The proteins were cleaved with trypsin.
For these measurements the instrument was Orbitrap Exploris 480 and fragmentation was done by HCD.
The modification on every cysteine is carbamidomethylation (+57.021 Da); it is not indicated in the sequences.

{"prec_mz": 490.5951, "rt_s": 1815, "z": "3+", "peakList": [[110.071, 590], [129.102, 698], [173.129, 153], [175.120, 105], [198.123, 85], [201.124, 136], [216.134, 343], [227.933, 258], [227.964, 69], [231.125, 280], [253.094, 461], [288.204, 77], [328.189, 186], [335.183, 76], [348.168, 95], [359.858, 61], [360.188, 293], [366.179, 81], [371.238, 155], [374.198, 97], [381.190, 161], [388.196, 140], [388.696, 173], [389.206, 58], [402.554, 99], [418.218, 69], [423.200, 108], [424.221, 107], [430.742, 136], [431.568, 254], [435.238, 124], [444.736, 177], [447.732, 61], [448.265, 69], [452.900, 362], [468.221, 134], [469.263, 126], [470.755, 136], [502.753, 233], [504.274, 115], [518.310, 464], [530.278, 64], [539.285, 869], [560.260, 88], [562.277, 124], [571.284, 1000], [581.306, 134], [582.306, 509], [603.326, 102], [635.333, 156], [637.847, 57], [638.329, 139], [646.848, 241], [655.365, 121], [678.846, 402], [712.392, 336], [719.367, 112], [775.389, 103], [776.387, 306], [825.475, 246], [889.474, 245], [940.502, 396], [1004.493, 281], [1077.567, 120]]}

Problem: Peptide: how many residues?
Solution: Its length is 12 residues.

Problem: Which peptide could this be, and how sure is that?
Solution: {"ISKHDLGHFM(ox)LR": "99%"}

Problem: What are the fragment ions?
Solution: immonium H at 110.071; a2 at 173.129; y1 at 175.120; b2 at 201.124; y2 at 288.204; y5-CH4SO^2 at 328.189; y5^2 at 360.188; int(HDL) at 366.179; y3-CH4SO at 371.238; y9^3 at 381.190; y6^2 at 388.696; y3-NH3 at 418.218; int(HDLG) at 423.200; y3 at 435.238; b8^2 at 444.736; b4-H2O at 448.265; y11^3 at 452.900; int(SKHD) at 468.221; p-CH4SO^3 at 469.263; y8-CH4SO^2 at 470.755; y8^2 at 502.753; y4-CH4SO at 518.310; y9-CH4SO^2 at 539.285; y9-H2O^2 at 562.277; y9^2 at 571.284; b5 at 581.306; y4 at 582.306; y10^2 at 635.333; y11-CH4SO^2 at 646.848; y5-CH4SO at 655.365; y11^2 at 678.846; y6-CH4SO at 712.392; y5 at 719.367; y6 at 776.387; y7-CH4SO at 825.475; y7 at 889.474; y8-CH4SO at 940.502; y8 at 1004.493; y9-CH4SO at 1077.567